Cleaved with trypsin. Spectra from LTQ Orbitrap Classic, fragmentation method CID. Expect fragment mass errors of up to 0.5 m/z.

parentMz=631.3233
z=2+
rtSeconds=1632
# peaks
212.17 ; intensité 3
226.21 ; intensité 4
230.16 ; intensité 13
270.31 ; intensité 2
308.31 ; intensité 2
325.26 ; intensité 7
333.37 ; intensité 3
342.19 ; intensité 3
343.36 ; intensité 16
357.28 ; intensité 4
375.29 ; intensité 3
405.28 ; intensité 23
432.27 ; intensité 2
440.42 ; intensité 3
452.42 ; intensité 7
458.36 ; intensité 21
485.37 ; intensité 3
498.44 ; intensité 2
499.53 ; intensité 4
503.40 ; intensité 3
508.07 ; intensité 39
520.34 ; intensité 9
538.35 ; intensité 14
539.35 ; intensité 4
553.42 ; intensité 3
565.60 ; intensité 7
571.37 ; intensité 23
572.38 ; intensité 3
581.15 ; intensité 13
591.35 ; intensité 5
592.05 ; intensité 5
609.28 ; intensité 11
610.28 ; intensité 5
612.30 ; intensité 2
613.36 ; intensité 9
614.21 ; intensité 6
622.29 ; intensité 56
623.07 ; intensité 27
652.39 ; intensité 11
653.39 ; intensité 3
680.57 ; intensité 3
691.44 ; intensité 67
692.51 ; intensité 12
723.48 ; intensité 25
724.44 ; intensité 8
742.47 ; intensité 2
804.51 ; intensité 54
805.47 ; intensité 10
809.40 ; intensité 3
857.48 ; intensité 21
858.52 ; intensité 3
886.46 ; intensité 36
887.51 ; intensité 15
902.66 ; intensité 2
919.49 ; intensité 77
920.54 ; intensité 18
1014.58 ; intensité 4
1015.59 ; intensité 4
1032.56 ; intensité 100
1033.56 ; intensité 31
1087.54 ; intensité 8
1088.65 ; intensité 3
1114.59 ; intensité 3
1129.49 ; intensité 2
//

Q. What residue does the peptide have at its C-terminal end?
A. It is arginine (R).

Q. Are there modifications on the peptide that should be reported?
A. No, there is none to report.

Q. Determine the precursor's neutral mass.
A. The expression (m/z − 1.00728) × 2 evaluates to 1260.632 Da.

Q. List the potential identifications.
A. TKIDLGNDTER (high, 99%)

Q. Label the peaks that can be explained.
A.
b2-H2O: 212.17
b2: 230.16
b3-H2O: 325.26
b3: 343.36
y3: 405.28
b4-H2O: 440.42
b4: 458.36
y9-H2O(2+): 508.07
y4: 520.34
b5-H2O: 553.42
b5: 571.37
b5 isotope: 572.38
y10(2+): 581.15
precursor-H2O(2+): 622.29
y6: 691.44
y6 isotope: 692.51
b7: 742.47
y7: 804.51
y7 isotope: 805.47
b8: 857.48
b8 isotope: 858.52
y8: 919.49
y8 isotope: 920.54
y9-H2O: 1014.58
y9: 1032.56
y9 isotope: 1033.56
b10: 1087.54
b10 isotope: 1088.65

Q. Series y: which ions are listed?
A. y3, y4, y6, y7, y8, y9 and y10.

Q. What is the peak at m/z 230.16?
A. The m/z 230.16 peak is b2, meaning the first 2 residues (TK), charge 1+.

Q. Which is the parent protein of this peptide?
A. PorT family protein (BatF92_23910, A0A139KJU6), residues 120 to 130.

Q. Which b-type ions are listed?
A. b2, b3, b4, b5, b7, b8 and b10.